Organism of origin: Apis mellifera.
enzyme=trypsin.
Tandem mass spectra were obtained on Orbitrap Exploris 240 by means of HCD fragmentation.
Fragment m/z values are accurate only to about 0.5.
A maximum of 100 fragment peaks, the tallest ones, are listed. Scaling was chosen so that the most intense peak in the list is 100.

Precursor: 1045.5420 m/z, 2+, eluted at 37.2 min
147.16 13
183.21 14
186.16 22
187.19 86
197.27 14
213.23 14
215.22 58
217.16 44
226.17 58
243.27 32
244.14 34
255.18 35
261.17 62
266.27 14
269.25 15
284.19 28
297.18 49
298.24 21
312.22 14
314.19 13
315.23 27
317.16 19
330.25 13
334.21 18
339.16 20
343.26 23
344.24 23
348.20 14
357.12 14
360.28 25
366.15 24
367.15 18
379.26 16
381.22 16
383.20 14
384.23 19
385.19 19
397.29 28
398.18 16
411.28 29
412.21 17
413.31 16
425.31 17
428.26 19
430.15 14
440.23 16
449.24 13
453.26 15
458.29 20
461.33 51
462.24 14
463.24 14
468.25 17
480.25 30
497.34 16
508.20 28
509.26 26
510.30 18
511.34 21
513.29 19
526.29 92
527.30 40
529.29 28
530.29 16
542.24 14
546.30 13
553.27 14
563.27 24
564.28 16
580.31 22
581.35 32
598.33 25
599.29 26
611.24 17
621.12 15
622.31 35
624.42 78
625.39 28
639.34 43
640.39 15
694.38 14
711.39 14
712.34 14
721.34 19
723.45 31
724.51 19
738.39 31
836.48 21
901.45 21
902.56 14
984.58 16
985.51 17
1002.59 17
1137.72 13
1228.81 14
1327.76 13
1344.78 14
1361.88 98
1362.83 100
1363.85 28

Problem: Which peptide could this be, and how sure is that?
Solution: TLENASLPQANDIVYTVNK, confident, 99%

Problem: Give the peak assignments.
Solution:
147.16 y1+
187.19 a2+
197.27 b2-H2O+
215.22 b2+
243.27 y2-H2O+
244.14 y2-NH3+
261.17 y2+
343.26 y3-NH3+
344.24 b3+
360.28 y3+
440.23 b4-H2O+
458.29 b4+
461.33 y4+
462.24 y4+ iso1
511.34 b5-H2O+
529.29 b5+
598.33 b6-H2O+
599.29 b6-NH3+
624.42 y5+
625.39 y5+ iso1
711.39 b7-H2O+
723.45 y6+
738.39 y13++
836.48 y7+
1344.78 y12-NH3+
1361.88 y12+
1362.83 y12+ iso1